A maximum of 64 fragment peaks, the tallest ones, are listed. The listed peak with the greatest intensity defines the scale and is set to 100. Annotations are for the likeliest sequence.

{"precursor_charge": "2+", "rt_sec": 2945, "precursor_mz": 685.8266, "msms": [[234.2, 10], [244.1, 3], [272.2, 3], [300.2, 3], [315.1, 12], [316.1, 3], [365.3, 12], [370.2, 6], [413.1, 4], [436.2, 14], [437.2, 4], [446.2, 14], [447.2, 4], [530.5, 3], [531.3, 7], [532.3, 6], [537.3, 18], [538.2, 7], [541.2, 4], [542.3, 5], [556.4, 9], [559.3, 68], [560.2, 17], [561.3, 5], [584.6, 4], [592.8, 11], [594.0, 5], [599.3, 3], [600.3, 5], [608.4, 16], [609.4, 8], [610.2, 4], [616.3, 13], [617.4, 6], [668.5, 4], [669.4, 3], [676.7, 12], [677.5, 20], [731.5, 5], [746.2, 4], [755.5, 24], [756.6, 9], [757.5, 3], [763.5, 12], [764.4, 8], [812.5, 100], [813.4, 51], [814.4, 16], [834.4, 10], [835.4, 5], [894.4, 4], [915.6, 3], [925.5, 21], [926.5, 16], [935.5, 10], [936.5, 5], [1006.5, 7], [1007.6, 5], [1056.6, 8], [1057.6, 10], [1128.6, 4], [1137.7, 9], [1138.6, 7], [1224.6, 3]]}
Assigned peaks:
* 234.2 = y2
* 315.1 = b3
* 365.3 = y3
* 436.2 = y4
* 437.2 = y4 iso1
* 446.2 = b4
* 447.2 = b4 iso1
* 531.3 = a5
* 537.3 = y5
* 538.2 = y5 iso1
* 541.2 = b5-18
* 542.3 = b5-17
* 559.3 = b5
* 560.2 = b5 iso1
* 592.8 = y11^2
* 599.3 = b6-17
* 608.4 = y6
* 609.4 = y6 iso1
* 616.3 = b6
* 617.4 = b6 iso1
* 676.7 = precursor-18^2
* 755.5 = y7
* 756.6 = y7 iso1
* 763.5 = b7
* 812.5 = y8
* 813.4 = y8 iso1
* 834.4 = b8
* 835.4 = b8 iso1
* 925.5 = y9
* 935.5 = b9
* 936.5 = b9 iso1
* 1006.5 = b10
* 1056.6 = y10
* 1137.7 = b11
* 1138.6 = b11 iso1
* 1224.6 = b12
Call: GEQMIGFATAMSK 0.99
PTMs: none | Monoisotopic mass: 1369.6370 Da | Matched intensity: 76% | Cleavages seen: 11 of 12 | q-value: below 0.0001 | Neutral mass: 1369.639 Da | Order not fixed by the main ion series: G1-E2

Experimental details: Species of origin: Cutibacterium granulosum DSM 20700. Digestion enzyme: trypsin. The mass spectrometer used was Orbitrap Fusion Lumos, with CID as the fragmentation method. Fragment tolerance: 0.5 m/z.